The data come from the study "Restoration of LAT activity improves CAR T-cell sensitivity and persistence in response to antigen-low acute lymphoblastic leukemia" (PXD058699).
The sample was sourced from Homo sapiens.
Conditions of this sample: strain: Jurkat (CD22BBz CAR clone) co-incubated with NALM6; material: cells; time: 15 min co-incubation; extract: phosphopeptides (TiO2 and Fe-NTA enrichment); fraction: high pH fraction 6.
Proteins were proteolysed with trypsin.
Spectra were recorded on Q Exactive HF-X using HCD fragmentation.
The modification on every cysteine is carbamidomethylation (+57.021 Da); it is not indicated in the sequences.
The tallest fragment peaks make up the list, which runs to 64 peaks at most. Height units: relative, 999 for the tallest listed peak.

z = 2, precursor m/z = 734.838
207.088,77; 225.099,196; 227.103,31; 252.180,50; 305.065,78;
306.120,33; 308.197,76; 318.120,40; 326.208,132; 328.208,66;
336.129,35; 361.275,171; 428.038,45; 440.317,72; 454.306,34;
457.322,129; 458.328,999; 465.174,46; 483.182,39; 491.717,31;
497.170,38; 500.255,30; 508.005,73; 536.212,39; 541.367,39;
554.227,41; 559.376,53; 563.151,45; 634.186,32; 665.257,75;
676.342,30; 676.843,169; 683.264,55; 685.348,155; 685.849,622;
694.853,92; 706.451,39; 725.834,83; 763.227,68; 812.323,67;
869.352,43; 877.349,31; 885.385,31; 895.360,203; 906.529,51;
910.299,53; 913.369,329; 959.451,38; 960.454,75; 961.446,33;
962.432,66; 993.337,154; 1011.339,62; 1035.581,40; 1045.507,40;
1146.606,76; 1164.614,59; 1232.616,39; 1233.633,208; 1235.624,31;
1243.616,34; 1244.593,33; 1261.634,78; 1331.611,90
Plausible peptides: {"HS[Phospho]EEAEFTPPLK[Label:2H(4)]": "very high"}
Formula: C62H90[2H]4N15O24P
Monoisotopic mass: 1467.6585 Da
Matched intensity: 63%
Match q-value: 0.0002
Protein's organism: Homo sapiens
Observed mass: 1467.661 Da
Fragment ions:
y3: 361.28
y4: 458.33
y5: 559.38
y6: 706.45
y8: 906.53
y10: 1164.61
y11: 1331.61
b2: 305.07
b4: 563.15
b5: 634.19
b6: 763.23
b7: 910.30
b8: 1011.34
y4-H2O: 440.32
y5-H2O: 541.37
y10-H2O: 1146.61
y11-H3PO4: 1233.63
b2-H3PO4: 207.09
b3-H3PO4: 336.13
b4-H3PO4: 465.17
b5-H3PO4: 536.21
b6-H3PO4: 665.26
b7-H3PO4: 812.32
b8-H3PO4: 913.37
b8-H2O: 993.34
b8-H2O++: 497.17
prec-H3PO4++: 685.85
prec-H2O++: 725.83
internal PPL: 308.20